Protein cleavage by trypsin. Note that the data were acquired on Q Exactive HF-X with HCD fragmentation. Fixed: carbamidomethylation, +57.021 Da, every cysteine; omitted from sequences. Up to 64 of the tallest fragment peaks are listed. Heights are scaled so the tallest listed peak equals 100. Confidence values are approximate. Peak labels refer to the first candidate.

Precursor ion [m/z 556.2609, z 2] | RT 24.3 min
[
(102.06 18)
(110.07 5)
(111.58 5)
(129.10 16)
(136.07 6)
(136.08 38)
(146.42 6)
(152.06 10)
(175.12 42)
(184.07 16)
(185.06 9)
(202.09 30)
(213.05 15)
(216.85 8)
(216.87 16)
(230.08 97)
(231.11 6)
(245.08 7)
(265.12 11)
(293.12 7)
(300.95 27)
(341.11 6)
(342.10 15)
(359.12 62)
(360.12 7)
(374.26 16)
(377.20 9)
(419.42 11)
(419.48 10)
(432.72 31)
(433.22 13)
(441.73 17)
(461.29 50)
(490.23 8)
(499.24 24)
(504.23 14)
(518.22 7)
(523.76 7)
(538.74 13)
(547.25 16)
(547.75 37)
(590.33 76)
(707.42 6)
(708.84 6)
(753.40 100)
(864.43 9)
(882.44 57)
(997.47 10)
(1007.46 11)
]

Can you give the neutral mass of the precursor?
1110.507 Da [(m/z − 1.00728) × 2].

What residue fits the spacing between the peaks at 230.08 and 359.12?
The separation is 129.04, consistent with glutamate (E) at residue mass 129.04.

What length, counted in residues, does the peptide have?
The peptide has 9 residues.

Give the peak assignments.
175.12 is y1 +R | 374.26 is y3 +AK | 461.29 is y4 +S | 590.33 is y5 +E | 753.40 is y6 +Y | 377.20 is y6++ | 882.44 is y7 +E | 441.73 is y7++ | 997.47 is y8 +D | 499.24 is y8++ | 230.08 is b2 +ND | 359.12 is b3 +E | 864.43 is y7-H2O | 432.72 is y7-H2O++ | 213.05 is b2-NH3 | 341.11 is b3-H2O | 342.10 is b3-NH3 | 202.09 is a2 | 547.25 is parent-H2O++ | 547.75 is parent-NH3++ | 245.08 is DE internal | 265.12 is EY-CO internal | 293.12 is EY internal | 102.06 is immonium E | 136.08 is immonium Y

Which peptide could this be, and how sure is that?
NDEYESAKR
Assignment confidence: confident, 99%

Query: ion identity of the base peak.
m/z 753.40 represents y6, namely the last 6 residues (YESAKR), charge 1+.

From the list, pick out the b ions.
b2 and b3.